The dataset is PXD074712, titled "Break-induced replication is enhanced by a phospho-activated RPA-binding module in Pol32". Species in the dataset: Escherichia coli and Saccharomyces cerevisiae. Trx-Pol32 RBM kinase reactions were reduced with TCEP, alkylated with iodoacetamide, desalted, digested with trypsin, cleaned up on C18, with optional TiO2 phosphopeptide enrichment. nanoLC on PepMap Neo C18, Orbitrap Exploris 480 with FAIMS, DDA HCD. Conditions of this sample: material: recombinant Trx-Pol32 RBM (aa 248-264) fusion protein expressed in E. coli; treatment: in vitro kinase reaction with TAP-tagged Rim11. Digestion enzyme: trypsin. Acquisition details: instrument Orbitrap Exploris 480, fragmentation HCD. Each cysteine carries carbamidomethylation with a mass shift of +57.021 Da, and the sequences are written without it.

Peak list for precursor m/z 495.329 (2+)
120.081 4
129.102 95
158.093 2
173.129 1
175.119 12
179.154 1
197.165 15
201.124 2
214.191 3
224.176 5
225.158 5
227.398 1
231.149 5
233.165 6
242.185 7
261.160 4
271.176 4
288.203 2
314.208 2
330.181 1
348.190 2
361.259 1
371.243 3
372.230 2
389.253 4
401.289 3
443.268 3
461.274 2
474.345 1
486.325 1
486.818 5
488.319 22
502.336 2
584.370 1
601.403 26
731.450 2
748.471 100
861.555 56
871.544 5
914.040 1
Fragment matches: y1 = 175.119 | y2 = 288.203 | y3 = 401.289 | y4 = 488.319 | y5 = 601.403 | y6 = 748.471 | y7 = 861.555 | b2 = 242.185 | b3 = 389.253 | b4 = 502.336 | y1-NH3 = 158.093 | y2-NH3 = 271.176 | y5-NH3 = 584.370 | y6-NH3 = 731.450 | b2-H2O = 224.176 | b2-NH3 = 225.158 | b3-H2O = 371.243 | b3-NH3 = 372.230 | a2 = 214.191 | a3 = 361.259 | a4 = 474.345 | parent-H2O²⁺ = 486.325 | parent-NH3²⁺ = 486.818 | internal LS-CO = 173.129 | internal LS = 201.124 | internal LF-CO = 233.165 | internal LF = 261.160 | internal LSI = 314.208 | internal FLS-H2O = 330.181 | internal FLS = 348.190 | internal LFLS = 461.274 | imm. F = 120.081
Proposed sequence: KLFLSILR
Certainty: 99%
Modified residues: none | Elemental formula: C48H84N12O10 | Theoretical neutral mass: 988.6433 Da | Intensity explained: 70% | Bonds covered: 7 of 7 | Protein's organism: Escherichia coli | Order taken from the database: none